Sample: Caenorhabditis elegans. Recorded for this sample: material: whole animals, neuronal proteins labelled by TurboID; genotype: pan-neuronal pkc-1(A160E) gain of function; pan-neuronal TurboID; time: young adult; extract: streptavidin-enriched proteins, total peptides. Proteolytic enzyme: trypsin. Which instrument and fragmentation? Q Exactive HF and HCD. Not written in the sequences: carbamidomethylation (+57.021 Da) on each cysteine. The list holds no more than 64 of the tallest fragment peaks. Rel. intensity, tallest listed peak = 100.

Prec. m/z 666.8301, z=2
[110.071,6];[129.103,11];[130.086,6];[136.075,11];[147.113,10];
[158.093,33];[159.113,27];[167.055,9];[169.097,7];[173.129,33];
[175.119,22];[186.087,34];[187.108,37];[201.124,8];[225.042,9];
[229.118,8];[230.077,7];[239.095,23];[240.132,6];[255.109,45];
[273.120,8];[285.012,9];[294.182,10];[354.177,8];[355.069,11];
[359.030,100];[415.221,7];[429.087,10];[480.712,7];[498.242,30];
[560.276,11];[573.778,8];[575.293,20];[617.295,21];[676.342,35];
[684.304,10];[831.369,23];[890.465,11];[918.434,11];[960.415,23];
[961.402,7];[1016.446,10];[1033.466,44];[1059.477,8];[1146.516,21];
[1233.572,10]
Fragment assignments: 110.071: imm. H, 129.103: y(1)-H2O, 130.086: y(1)-NH3, 147.113: y(1), 159.113: a(2), 169.097: b(2)-H2O, 187.108: b(2), 294.182: y(2), 415.221: b(4), 573.778: y(10)^2, 575.293: y(5), 617.295: y(11)^2, 676.342: y(6), 918.434: y(8), 1016.446: y(9)-NH3, 1033.466: y(9), 1233.572: y(11)
Possible sequences:
  VSIDNQTGSHFK [0.99]
Formula: C57H89N17O20
Error: -1.0 ppm
Bond coverage: 8 of 11
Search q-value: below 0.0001
Probable second peptide in the scan: NASVEFADAHDR, charge 2, m/z 666.30; its peaks: 175.119: y(1), 186.087: b(2), 273.120: b(3), 498.242: y(4), 684.304: y(6), 831.369: y(7), 960.415: y(8), 1146.516: y(10)